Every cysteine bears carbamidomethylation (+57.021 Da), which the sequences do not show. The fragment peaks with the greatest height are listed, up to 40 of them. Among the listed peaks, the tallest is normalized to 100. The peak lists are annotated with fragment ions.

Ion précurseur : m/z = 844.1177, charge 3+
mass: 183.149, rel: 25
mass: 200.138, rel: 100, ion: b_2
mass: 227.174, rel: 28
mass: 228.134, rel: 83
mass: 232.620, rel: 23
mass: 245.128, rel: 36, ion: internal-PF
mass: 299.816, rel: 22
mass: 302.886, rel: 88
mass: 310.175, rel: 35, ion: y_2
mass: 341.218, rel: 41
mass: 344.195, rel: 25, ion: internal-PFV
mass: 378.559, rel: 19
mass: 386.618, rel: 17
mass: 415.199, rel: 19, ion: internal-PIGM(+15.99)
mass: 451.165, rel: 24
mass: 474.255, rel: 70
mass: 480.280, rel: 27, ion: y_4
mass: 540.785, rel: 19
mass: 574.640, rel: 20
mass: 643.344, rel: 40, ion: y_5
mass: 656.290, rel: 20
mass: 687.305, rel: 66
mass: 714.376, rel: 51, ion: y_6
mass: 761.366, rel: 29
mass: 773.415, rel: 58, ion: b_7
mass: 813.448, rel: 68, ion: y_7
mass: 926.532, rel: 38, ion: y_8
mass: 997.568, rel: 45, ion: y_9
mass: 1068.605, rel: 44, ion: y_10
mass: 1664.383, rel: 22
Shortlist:
1. AKETPFVPIGM(+15.99)AGFAAIVAYGLYK (probable, 90%)
Modified residues: oxidation on M11 | Elemental formula: C121H184N26O31S | Precursor error: -1.1 ppm | Matched intensity: 49% | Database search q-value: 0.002 | From protein: HIG1 domain family member 1A, mitochondrial (Higd1a, Q9JLR9) | Location: 24-47 | Precursor neutral mass: 2529.331 Da

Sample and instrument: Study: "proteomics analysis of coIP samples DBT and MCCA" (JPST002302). The biological source of the sample is Mus musculus. Experimental condition: treatment: anti-DBT antibody pull-down. The peptides result from digestion with trypsin. Spectra from Q Exactive, fragmentation method HCD.